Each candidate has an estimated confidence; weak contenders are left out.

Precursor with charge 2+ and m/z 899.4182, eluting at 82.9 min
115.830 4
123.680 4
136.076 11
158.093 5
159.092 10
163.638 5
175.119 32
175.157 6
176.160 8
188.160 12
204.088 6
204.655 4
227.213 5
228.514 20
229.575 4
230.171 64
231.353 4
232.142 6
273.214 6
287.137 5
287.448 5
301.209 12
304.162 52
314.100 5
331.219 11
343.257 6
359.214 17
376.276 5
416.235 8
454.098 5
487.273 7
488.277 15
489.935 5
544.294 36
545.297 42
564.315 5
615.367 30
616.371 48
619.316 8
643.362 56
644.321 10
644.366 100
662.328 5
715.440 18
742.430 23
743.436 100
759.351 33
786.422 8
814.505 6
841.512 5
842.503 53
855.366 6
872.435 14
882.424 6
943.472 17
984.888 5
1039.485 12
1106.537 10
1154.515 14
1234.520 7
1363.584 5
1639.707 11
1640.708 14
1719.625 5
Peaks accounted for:
175.119 y1 +R
304.162 y2 +E
855.366 y6
1039.485 y8 +IA
1154.515 y9 +D
301.209 b1 +[+229.1629]-A
644.321 b4 +NND
759.351 b5 +D
872.435 b6 +I
943.472 b7 +A
1106.537 b8 +Y
158.093 y1-NH3
287.137 y2-NH3
273.214 a1
136.076 imm. Y
159.092 imm. W
230.171 tag ion
Ranked matches:
#1 [+229.1629]-ANNDDIAYWSDER, probability 99%
Modified residues: a TMT 6/10/11-plex tag on the N-terminus | Elemental formula: C74[13C]4H113N20[15N]O28 | Precursor mass error: +2.8 ppm | Matched intensity: 29% | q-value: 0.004 | Protein: Glucan 1,3-beta-glucosidase I/II (EXG1, P23776) | Neutral mass: 1796.822 Da

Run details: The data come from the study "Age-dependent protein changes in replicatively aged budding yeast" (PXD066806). Organism(s): Saccharomyces cerevisiae. Recorded for this sample: strain: BY4743 (diploid); material: isolated nuclei. Cleaved with trypsin. The mass spectrometer used for acquisition was Q Exactive.